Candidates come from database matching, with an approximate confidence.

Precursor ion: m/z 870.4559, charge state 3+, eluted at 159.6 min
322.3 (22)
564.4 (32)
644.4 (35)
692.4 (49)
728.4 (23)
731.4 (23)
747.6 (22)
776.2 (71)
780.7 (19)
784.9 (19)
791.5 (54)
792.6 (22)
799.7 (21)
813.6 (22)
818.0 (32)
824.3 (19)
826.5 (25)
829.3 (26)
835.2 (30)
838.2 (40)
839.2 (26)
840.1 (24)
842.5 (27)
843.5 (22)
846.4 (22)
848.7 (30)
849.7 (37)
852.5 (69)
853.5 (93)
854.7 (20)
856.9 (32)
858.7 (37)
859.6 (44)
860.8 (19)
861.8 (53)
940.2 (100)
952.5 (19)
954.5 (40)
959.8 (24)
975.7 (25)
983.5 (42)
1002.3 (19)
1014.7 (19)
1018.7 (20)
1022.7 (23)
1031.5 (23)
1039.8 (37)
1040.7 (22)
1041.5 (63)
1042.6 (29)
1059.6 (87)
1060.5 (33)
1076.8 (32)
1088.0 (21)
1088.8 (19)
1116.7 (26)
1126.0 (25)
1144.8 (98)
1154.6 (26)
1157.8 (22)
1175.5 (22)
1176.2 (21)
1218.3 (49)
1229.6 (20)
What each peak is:
| m/z | ion |
|---|---|
| 322.3 | y2+ |
| 564.4 | y4+ |
| 692.4 | y5+ |
| 791.5 | y6+ |
| 954.5 | y7+ |
| 1041.5 | y8+ |
| 1154.6 | y9+ |
| 747.6 | y12++ |
| 776.2 | y13++ |
| 940.2 | y17++ |
| 983.5 | y18++ |
| 1039.8 | y19++ |
| 644.4 | b6+ |
| 731.4 | b7+ |
| 1059.6 | b11+ |
| 1116.7 | b12+ |
| 728.4 | b15++ |
| 784.9 | b16++ |
| 959.8 | b19++ |
| 1088.0 | b21++ |
| 1144.8 | b22++ |
| 1218.3 | b23++ |
| 1014.7 | b20-H2O++ |
| 792.6 | y6+ 13C |
| 1042.6 | y8+ 13C |
| 1060.5 | b11+ 13C |
Putative IDs:
1. (+57.02)-TTVTALSGDGVGPELLSYVQEIFR: possible, 50%
Measured neutral mass: 2608.346 Da

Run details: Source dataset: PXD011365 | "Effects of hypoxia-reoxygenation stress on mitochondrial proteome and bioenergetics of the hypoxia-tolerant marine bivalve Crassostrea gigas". This one is from Magallana gigas. Conditions of this sample: material: gill mitochondria; extract: phosphoprotein-enriched mitochondrial proteins. Protein digestion was performed with trypsin. Fragmentation was carried out by CID. The fragment scans are low resolution (about ±0.5 m/z).